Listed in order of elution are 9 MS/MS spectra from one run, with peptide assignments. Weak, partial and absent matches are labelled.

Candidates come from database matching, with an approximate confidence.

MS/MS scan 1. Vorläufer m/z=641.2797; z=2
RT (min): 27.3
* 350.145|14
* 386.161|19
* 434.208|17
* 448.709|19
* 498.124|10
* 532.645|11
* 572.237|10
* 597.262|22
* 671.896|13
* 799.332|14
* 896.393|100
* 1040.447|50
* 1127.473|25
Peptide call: GPSGSPW(+15.99)YGSDR, more likely than not
Peaks accounted for: 896.393 y7; 1040.447 y9; 1127.473 y10; 597.262 y5; 386.161 b5; 434.208 y4; 799.332 y6

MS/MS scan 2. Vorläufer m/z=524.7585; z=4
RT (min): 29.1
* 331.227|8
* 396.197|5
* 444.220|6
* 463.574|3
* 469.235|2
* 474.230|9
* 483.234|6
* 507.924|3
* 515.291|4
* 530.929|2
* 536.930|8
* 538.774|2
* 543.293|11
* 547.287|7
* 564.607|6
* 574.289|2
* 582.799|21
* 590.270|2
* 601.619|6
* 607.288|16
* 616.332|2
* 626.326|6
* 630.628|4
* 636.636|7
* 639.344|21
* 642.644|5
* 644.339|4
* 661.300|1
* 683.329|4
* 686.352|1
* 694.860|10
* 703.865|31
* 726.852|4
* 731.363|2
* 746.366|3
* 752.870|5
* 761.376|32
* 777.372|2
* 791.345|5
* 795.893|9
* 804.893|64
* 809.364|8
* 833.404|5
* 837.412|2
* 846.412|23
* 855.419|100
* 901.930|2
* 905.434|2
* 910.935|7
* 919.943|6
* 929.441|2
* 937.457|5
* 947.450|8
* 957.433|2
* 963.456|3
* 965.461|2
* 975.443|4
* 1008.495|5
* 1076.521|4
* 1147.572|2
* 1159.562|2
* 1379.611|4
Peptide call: AVSETSDELAKW(+15.99)YGPDRR, more likely than not
Peaks accounted for: 855.419 y14++; 804.893 y13++; 761.376 y12++; 703.865 y11++; 846.412 y14-H2O++; 582.799 y9++; 639.344 y10++; 543.293 y4; 694.860 y11-H2O++; 795.893 y13-H2O++; 474.230 y7-H2O++; 536.930 y13+++; 947.450 y7-H2O; 547.287 y8++; 910.935 y15-H2O++; 919.943 y15++; 483.234 y7++; 752.870 y12-NH3++; 642.644 y16+++; 1076.521 y8-NH3; 507.924 y12+++; 746.366 y6-NH3; 963.456 y16++; 1147.572 y9-NH3; 965.461 y7; 777.372 b14++; 574.289 y9-NH3++; 538.774 y8-NH3++

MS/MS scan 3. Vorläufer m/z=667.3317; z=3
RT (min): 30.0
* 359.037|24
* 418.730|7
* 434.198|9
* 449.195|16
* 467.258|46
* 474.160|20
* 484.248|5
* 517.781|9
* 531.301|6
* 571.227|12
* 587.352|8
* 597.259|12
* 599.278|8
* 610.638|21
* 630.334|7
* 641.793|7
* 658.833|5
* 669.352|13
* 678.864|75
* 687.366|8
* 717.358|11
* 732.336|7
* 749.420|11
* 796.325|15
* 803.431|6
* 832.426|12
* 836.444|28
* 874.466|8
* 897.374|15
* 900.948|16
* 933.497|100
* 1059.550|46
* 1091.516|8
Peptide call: VAPNM(+15.99)DPPQTPSAFMKPR, more likely than not or VAP(+15.99)NMDPPQTPSAFMKPR, less likely
Protein: ATP synthase subunit delta', mitochondrial (At5g47030, Q96252) | Organism: Arabidopsis thaliana
Peaks accounted for for the first candidate: 933.497 y8; 678.864 y12++; 467.258 y8++; 836.444 y7; 571.227 PNM(+15.99)DP internal; 749.420 y6; 517.781 y9++; 630.334 y11++; 418.730 y7++; 531.301 y4

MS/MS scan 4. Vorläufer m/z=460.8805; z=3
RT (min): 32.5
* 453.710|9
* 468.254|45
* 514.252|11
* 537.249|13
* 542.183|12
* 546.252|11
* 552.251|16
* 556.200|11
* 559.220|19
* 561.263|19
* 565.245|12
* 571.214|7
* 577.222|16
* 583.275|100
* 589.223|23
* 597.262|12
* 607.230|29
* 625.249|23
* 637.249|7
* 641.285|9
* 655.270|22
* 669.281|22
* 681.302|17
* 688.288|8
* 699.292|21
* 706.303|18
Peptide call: SQTSASLVDFSSK and an aluminium ion in place of three protons (+23.958 Da), position not fixed by the fragments, about even
Peaks accounted for: 583.275 y11++; 468.254 y4; 607.230 y5; 589.223 y5-H2O; 706.303 y6; 453.710 y8++; 688.288 y6-H2O

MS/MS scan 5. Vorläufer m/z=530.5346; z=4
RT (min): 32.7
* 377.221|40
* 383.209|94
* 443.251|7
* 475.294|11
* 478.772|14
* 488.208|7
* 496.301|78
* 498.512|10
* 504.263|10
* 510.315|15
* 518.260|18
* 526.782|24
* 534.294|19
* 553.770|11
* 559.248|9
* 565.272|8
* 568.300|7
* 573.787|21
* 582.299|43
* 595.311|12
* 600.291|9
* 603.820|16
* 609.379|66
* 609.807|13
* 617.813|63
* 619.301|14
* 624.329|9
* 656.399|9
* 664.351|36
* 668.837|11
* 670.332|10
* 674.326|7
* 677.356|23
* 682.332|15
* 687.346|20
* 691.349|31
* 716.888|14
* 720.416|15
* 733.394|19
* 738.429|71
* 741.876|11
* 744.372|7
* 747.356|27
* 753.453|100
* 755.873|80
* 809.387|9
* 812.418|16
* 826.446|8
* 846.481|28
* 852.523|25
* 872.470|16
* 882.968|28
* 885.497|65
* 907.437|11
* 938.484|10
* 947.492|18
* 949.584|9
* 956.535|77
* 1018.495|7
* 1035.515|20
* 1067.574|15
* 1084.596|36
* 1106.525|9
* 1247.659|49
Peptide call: KPENFAK(+57.02)YQAFELIHAR, highly likely
Mods: carbamidomethylation on K7 | Chemical formula: C98H147N27O26 | Intensity explained: 70% | Order taken from the database: N4-A6, H15-R17
Peaks accounted for: 383.209 y3; 755.873 b12++; 496.301 y4; 956.535 y8; 738.429 y6; 609.379 y5; 885.497 y7; 617.813 b10++; 1247.659 y10; 582.299 b9++; 1084.596 y9; 664.351 y16+++; 691.349 b11++; 882.968 y14++; 747.356 b12-NH3++; 573.787 b9-NH3++; 687.346 b6; 1035.515 b8; 534.294 y9-NH3++; 518.260 b8++; 947.492 y15++; 812.418 b13++; 872.470 b7; 720.416 y6-H2O; 1067.574 y9-NH3; 682.332 b11-H2O++; 716.888 y11++; 478.772 y8++; 938.484 y15-H2O++; 670.332 b6-NH3; 498.512 y16++++; 624.329 y10++; 744.372 PENFAK(+57.02) internal; 443.251 y7++; 1018.495 b8-NH3

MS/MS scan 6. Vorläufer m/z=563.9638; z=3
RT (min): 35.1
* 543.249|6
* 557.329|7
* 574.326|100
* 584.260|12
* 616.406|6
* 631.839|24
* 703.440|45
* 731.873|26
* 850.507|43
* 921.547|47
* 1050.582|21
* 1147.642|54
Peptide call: NLAEDPEAFSELKVK, almost certain
Mods: none | Chemical formula: C75H120N18O26 | Intensity explained: 95% | Order taken from the database: N1-L2, A3-E4, E11-K15
Peaks accounted for: 574.326 y10++; 1147.642 y10; 921.547 y8; 703.440 y6; 850.507 y7; 731.873 y13++; 631.839 y11++; 1050.582 y9; 616.406 y5; 543.249 b5

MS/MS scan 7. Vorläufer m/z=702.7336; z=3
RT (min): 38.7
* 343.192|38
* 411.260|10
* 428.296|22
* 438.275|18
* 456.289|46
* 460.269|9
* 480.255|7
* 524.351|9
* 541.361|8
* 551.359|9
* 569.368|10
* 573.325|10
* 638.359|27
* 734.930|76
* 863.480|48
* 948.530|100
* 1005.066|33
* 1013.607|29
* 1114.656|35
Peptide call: PLGLAADPEKTAQLQLAEIK, highly likely
Mods: none | Chemical formula: C94H160N24O30 | Intensity explained: 64% | Order taken from the database: G3-L4, A5-D7, P8-K10, A12-K20
Peaks accounted for: 948.530 y18++; 734.930 y13++; 863.480 y16++; 1114.656 y10; 1005.066 y19++; 1013.607 y9; 638.359 b7

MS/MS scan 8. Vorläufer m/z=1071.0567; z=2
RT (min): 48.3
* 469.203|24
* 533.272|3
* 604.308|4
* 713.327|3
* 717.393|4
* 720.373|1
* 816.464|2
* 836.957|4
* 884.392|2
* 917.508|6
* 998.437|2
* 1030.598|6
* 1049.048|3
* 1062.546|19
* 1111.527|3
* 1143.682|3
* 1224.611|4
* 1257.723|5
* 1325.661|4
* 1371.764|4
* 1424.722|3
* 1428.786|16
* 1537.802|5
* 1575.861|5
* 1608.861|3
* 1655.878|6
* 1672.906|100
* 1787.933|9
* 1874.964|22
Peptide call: H(+15.99)LSDPFGNNLLTVIAGTAER, more likely than not
Peaks accounted for: 1672.906 y16; 469.203 b4; 1874.964 y18; 1062.546 parent-NH3++; 1428.786 y14; 1787.933 y17; 1030.598 y10; 917.508 y9; 1655.878 y16-NH3; 1257.723 y12; 1575.861 y15; 1537.802 b14; 1224.611 b11; 717.393 y7; 1371.764 y13; 604.308 y6; 836.957 y16++; 1325.661 b12; 1424.722 b13; 1111.527 b10; 1608.861 b15; 1143.682 y11; 533.272 y5; 713.327 b6; 998.437 b9; 816.464 y8; 884.392 b8

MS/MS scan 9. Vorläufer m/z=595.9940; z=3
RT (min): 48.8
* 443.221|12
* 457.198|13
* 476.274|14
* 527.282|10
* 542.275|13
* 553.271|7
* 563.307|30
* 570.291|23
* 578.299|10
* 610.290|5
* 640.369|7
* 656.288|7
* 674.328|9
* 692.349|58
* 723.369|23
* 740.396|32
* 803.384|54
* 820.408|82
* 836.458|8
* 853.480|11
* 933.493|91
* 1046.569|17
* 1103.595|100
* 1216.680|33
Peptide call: NVAGDIIGIIQESSEIK, almost certain
Mods: none | Chemical formula: C77H132N20O28 | Intensity explained: 89% | Order taken from the database: V2-I6, S14-K17
Peaks accounted for: 1103.595 y10; 933.493 y8; 820.408 y7; 692.349 y6; 803.384 y7-NH3; 1216.680 y11; 740.396 b8; 563.307 y5; 570.291 b6; 723.369 b8-NH3; 1046.569 y9; 476.274 y4; 853.480 b9; 674.328 y6-H2O; 836.458 y16++; 553.271 b6-NH3

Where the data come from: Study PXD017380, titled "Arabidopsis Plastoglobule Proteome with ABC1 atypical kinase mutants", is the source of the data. Sample from Arabidopsis thaliana. Protein digestion was performed with trypsin. Instrument | Q Exactive.